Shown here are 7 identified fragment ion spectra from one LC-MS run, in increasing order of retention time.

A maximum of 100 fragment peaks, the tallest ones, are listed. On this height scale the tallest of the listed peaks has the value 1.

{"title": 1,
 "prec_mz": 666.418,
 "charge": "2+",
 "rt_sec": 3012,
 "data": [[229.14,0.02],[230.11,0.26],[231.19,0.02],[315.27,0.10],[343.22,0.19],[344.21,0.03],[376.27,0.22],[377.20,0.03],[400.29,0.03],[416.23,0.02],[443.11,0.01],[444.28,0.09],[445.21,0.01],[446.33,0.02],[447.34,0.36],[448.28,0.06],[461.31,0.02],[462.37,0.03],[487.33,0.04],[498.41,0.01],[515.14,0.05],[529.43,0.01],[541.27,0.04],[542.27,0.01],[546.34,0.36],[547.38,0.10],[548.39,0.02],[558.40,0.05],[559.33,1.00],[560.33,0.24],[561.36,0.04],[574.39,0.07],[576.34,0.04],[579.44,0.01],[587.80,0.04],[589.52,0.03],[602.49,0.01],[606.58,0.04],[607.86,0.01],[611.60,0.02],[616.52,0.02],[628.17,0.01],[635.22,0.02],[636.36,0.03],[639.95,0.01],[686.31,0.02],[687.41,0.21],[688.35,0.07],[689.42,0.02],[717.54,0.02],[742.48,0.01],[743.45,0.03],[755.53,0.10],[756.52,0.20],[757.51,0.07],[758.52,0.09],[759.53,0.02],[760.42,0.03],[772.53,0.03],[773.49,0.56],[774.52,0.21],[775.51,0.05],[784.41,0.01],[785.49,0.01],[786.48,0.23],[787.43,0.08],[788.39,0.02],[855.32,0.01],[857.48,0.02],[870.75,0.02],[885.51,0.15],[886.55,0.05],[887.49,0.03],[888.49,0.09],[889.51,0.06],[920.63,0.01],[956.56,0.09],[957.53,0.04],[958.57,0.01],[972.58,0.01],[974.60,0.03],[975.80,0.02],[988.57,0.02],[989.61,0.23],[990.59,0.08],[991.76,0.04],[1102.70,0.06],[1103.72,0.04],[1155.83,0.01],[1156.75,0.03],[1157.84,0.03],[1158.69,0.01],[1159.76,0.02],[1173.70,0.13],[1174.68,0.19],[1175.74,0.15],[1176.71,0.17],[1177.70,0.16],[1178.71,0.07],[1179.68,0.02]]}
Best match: [TMT6plex]-LTDQVVAK[TMT6plex], high, 99%
Matched intensity: 66%; From protein: Uncharacterized protein (PECAL_3P16990, A0A8J2SQ53); Neutral mass: 1330.821 Da; Order taken from the database: none
Peaks accounted for:
m/z 376.27: y1
m/z 447.34: y2
m/z 546.34: y3
m/z 773.49: y5
m/z 888.49: y6
m/z 989.61: y7
m/z 343.22: b1
m/z 444.28: b2
m/z 559.33: b3
m/z 687.41: b4
m/z 786.48: b5
m/z 885.51: b6
m/z 956.56: b7
m/z 755.53: y5-H2O
m/z 756.52: y5-NH3
m/z 541.27: b3-H2O
m/z 315.27: a1
m/z 377.20: y1 isotope
m/z 445.21: b2 isotope
m/z 448.28: y2 isotope
m/z 542.27: b3-H2O isotope
m/z 547.38: y3 isotope
m/z 560.33: b3 isotope
m/z 688.35: b4 isotope
m/z 757.51: y5-NH3 isotope
m/z 774.52: y5 isotope
m/z 787.43: b5 isotope
m/z 886.55: b6 isotope
m/z 889.51: y6 isotope
m/z 957.53: b7 isotope
m/z 990.59: y7 isotope

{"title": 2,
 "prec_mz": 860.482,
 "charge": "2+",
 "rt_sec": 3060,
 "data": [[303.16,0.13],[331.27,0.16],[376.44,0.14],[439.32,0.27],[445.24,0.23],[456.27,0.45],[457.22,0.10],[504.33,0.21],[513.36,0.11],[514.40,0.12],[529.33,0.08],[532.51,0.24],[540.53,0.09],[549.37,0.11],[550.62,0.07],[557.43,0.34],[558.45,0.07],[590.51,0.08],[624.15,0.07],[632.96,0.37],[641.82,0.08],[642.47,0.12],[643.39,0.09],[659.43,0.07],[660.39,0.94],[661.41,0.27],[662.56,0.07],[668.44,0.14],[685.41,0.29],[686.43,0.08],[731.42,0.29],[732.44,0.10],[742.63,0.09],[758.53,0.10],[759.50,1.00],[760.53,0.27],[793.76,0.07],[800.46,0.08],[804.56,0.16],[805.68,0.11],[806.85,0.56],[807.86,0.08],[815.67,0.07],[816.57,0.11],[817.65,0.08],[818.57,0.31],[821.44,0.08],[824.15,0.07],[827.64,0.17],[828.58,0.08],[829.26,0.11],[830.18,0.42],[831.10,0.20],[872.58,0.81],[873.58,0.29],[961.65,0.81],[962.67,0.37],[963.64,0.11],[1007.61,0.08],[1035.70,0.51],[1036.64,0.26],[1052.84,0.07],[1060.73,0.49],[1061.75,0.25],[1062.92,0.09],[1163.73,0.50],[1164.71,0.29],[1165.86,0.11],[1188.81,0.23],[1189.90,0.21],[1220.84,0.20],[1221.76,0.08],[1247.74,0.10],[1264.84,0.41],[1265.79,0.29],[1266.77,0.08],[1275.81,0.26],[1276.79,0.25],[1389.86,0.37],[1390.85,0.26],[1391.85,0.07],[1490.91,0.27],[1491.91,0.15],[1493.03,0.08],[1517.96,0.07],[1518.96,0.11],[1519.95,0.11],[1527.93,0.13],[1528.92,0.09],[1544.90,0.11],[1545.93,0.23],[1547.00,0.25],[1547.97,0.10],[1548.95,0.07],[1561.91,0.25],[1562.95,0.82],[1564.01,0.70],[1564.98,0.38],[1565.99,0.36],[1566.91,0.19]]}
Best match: [TMT6plex]-TNSQVLYQTPAIR, high, 99%
Matched intensity: 59%; From protein: Uncharacterized protein (PECAL_1P27560, A0A8J2SCX6); Neutral mass: 1718.949 Da; Order taken from the database: P10-I12
Peaks accounted for:
m/z 456.27: y4
m/z 557.43: y5
m/z 685.41: y6
m/z 961.65: y8
m/z 1060.73: y9
m/z 1188.81: y10
m/z 1275.81: y11
m/z 1389.86: y12
m/z 331.27: b1
m/z 445.24: b2
m/z 532.51: b3
m/z 660.39: b4
m/z 759.50: b5
m/z 872.58: b6
m/z 1035.70: b7
m/z 1163.73: b8
m/z 1264.84: b9
m/z 1545.93: b12
m/z 439.32: y4-NH3
m/z 668.44: y6-NH3
m/z 514.40: b3-H2O
m/z 642.47: b4-H2O
m/z 1247.74: b9-NH3
m/z 1527.93: b12-H2O
m/z 504.33: a3
m/z 731.42: a5
m/z 1517.96: a12
m/z 457.22: y4 isotope
m/z 558.45: y5 isotope
m/z 661.41: b4 isotope
m/z 686.43: y6 isotope
m/z 760.53: b5 isotope
m/z 873.58: b6 isotope
m/z 962.67: y8 isotope
m/z 1036.64: b7 isotope
m/z 1061.75: y9 isotope
m/z 1164.71: b8 isotope
m/z 1189.90: y10 isotope
m/z 1265.79: b9 isotope
m/z 1276.79: y11 isotope
m/z 1390.85: y12 isotope
m/z 1547.00: b12 isotope

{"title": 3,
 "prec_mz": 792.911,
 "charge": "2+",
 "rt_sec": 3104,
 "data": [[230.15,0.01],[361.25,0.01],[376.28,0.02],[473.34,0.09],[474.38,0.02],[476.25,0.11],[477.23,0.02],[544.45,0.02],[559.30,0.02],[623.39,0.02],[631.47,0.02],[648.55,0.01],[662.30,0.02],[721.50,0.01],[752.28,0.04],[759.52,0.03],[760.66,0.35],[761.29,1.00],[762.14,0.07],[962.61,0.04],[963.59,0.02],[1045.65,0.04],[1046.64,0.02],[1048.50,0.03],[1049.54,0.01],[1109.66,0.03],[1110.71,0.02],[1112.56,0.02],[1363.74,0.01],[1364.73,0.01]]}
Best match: [TMT6plex]-MDM[Oxidation]PSFSAPK[TMT6plex], high, 99%
Matched intensity: 21%; Neutral mass: 1583.807 Da; Order taken from the database: P4-F6
Peaks accounted for:
m/z 376.28: y1
m/z 473.34: y2
m/z 544.45: y3
m/z 631.47: y4
m/z 962.61: y7
m/z 1109.66: y8
m/z 361.25: b1
m/z 476.25: b2
m/z 1112.56: b8
m/z 474.38: y2 isotope
m/z 477.23: b2 isotope
m/z 963.59: y7 isotope
m/z 1110.71: y8 isotope

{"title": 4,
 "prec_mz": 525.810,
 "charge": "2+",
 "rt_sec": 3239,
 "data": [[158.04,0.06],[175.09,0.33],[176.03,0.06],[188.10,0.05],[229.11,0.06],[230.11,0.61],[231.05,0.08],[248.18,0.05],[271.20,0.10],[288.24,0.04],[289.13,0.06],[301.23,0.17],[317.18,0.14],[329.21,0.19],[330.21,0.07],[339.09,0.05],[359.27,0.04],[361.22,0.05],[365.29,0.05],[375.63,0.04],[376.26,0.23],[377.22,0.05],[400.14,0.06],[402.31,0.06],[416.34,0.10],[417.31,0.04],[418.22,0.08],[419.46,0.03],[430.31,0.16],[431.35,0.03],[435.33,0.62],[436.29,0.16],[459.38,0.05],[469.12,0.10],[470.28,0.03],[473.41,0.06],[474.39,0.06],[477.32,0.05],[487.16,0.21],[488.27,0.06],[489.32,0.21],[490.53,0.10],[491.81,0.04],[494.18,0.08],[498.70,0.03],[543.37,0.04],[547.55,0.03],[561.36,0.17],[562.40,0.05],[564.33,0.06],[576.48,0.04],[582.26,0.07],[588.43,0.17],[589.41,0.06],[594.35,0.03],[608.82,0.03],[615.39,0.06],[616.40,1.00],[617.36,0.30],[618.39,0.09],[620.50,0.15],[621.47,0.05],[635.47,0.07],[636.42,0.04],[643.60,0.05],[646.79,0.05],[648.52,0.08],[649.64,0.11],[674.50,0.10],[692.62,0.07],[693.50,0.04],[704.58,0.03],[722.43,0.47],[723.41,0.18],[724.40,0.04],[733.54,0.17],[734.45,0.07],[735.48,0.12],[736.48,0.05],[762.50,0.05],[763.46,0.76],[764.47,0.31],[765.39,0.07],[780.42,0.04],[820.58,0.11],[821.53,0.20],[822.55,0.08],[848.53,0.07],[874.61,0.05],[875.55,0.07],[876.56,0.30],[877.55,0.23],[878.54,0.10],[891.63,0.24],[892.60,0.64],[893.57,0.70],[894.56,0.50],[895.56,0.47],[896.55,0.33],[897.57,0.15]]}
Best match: [TMT6plex]-VSAEFLR, high, 99%
Matched intensity: 38%; From protein: Uncharacterized protein (PECAL_2P12070, A0A8J2SJ09); Neutral mass: 1049.605 Da; Order taken from the database: none
Peaks accounted for:
m/z 175.09: y1
m/z 288.24: y2
m/z 435.33: y3
m/z 564.33: y4
m/z 635.47: y5
m/z 722.43: y6
m/z 329.21: b1
m/z 416.34: b2
m/z 616.40: b4
m/z 763.46: b5
m/z 876.56: b6
m/z 271.20: y2-NH3
m/z 301.23: a1
m/z 459.38: a3
m/z 588.43: a4
m/z 735.48: a5
m/z 436.29: y3 isotope
m/z 617.36: b4 isotope
m/z 723.41: y6 isotope
m/z 764.47: b5 isotope

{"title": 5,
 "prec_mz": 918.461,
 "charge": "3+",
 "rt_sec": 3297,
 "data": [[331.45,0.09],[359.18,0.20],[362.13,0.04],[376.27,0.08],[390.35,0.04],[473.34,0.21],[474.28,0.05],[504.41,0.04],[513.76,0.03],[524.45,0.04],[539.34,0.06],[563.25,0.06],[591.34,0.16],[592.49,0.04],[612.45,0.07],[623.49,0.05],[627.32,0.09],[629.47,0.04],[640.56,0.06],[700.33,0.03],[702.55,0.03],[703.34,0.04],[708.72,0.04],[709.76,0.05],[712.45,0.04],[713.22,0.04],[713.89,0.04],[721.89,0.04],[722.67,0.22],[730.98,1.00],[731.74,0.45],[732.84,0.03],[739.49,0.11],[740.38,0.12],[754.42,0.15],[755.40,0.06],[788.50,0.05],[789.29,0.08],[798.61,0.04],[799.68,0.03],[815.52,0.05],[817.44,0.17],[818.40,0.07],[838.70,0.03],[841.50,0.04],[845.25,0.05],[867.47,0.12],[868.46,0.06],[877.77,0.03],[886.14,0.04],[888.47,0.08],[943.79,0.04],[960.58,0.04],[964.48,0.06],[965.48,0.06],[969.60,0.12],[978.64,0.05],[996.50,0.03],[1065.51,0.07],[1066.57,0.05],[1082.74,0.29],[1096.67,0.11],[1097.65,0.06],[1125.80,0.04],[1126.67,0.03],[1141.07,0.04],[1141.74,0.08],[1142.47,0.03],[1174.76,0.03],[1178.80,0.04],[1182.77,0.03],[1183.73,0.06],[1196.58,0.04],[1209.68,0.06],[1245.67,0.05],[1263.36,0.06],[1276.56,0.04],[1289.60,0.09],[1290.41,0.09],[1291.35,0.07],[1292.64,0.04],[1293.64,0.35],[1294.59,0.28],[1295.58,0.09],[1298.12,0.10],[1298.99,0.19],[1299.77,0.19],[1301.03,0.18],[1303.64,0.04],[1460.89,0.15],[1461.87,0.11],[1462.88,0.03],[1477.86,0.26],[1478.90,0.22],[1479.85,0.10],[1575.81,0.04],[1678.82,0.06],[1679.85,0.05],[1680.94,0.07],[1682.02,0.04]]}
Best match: [TMT6plex]-C[Carbamidomethyl]NSPEFTLDGGTSNTQWRPK[TMT6plex], high, 99%
Matched intensity: 37%; Neutral mass: 2752.361 Da; Order taken from the database: P4-E5, G11-T12, S13-Q16
Peaks accounted for:
m/z 376.27: y1
m/z 473.34: y2
m/z 629.47: y3
m/z 815.52: y4
m/z 1245.67: y8
m/z 702.55: y10^2
m/z 1460.89: y11
m/z 730.98: y11^2
m/z 1575.81: y12
m/z 788.50: y12^2
m/z 845.25: y13^2
m/z 1125.80: y18^2
m/z 1182.77: y19^2
m/z 390.35: b1
m/z 504.41: b2
m/z 591.34: b3
m/z 817.44: b5
m/z 964.48: b6
m/z 1065.51: b7
m/z 1293.64: b9
m/z 1141.07: b18^2
m/z 612.45: y3-NH3
m/z 474.28: y2 isotope
m/z 592.49: b3 isotope
m/z 818.40: b5 isotope
m/z 1066.57: b7 isotope
m/z 1294.59: b9 isotope
m/z 1461.87: y11 isotope

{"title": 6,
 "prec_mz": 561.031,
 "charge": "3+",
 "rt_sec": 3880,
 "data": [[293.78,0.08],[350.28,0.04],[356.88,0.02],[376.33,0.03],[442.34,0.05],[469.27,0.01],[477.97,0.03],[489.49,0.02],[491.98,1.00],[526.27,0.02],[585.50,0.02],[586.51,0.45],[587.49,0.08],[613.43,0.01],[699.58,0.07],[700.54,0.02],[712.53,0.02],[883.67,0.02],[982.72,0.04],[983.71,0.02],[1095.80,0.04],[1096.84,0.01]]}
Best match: [TMT6plex]-AQLAVGNVLPLK[TMT6plex], high, 99%
Matched intensity: 97%; From protein: Ribosomal protein L2 C-terminal domain-containing protein (PECAL_5P27600, A0A8J2T131); Neutral mass: 1680.071 Da; Order taken from the database: A1-A4, G6-N7
Peaks accounted for:
m/z 376.33: y1
m/z 489.49: y2
m/z 586.51: y3
m/z 293.78: y3^2
m/z 699.58: y4
m/z 350.28: y4^2
m/z 613.43: b4
m/z 712.53: b5
m/z 356.88: b5^2
m/z 883.67: b7
m/z 442.34: b7^2
m/z 982.72: b8
m/z 491.98: b8^2
m/z 1095.80: b9
m/z 585.50: a4
m/z 587.49: y3 isotope
m/z 700.54: y4 isotope
m/z 983.71: b8 isotope
m/z 1096.84: b9 isotope

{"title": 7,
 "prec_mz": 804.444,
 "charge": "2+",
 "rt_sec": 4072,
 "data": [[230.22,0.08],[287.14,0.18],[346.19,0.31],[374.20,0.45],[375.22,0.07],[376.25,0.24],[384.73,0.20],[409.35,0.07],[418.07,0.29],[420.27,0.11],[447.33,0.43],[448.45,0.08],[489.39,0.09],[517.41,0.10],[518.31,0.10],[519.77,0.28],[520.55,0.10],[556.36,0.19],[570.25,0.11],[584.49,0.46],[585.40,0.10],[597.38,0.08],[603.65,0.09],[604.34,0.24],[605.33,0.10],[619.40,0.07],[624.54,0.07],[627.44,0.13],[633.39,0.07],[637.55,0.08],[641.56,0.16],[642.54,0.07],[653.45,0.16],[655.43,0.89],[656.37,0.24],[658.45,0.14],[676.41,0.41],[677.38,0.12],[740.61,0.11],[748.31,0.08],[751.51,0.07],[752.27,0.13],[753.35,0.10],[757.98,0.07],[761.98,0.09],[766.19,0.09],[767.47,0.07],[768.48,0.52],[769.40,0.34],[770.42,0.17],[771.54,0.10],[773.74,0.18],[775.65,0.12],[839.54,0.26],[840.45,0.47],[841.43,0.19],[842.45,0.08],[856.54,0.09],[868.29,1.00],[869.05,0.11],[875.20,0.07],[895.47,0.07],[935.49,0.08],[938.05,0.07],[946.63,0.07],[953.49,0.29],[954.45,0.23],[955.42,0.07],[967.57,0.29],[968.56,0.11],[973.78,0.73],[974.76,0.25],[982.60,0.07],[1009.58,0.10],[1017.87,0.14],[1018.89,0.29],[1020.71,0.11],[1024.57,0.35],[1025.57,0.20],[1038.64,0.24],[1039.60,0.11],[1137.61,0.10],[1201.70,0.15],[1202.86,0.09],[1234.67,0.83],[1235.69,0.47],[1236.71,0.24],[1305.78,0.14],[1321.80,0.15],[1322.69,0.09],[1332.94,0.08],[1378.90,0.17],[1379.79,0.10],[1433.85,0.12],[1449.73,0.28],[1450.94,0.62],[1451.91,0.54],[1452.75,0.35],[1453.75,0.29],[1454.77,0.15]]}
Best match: [TMT6plex]-GSPLALAQAYMTR, high, 99%
Matched intensity: 43%; From protein: hydroxymethylbilane synthase (PECAL_2P00370, A0A8J2WSW8); Neutral mass: 1606.873 Da; Order taken from the database: M11-T12
Peaks accounted for:
m/z 570.25: y4
m/z 769.40: y6
m/z 840.45: y7
m/z 953.49: y8
m/z 1024.57: y9
m/z 1137.61: y10
m/z 1234.67: y11
m/z 1321.80: y12
m/z 287.14: b1
m/z 374.20: b2
m/z 584.49: b4
m/z 655.43: b5
m/z 768.48: b6
m/z 839.54: b7
m/z 967.57: b8
m/z 1038.64: b9
m/z 1201.70: b10
m/z 1433.85: b12
m/z 935.49: y8-H2O
m/z 1020.71: b9-H2O
m/z 346.19: a2
m/z 556.36: a4
m/z 627.44: a5
m/z 375.22: b2 isotope
m/z 585.40: b4 isotope
m/z 656.37: b5 isotope
m/z 770.42: y6 isotope
m/z 841.43: y7 isotope
m/z 968.56: b8 isotope
m/z 1025.57: y9 isotope
m/z 1039.60: b9 isotope
m/z 1202.86: b10 isotope
m/z 1235.69: y11 isotope
m/z 1322.69: y12 isotope

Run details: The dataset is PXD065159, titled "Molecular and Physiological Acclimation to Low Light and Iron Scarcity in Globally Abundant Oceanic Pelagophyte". Taxonomy: Pelagomonas calceolata. Cell pellets lysed, proteins reduced, alkylated, trypsin digested, C18 desalted, TMT10plex labelled with pooled reference channels, five sets fractionated by high-pH C18 and analysed on an LTQ Orbitrap Velos. Recorded for this sample: strain: CCMP1756; material: cells; medium: Aquil synthetic seawater; mixed conditions: iron replete, deplete and resupply at high and low light, day and night, plus pooled reference; fraction: 10. The enzyme used for digestion was trypsin. MS instrument: LTQ Orbitrap Velos | fragmentation: CID. Fragment tolerance: 0.5 m/z.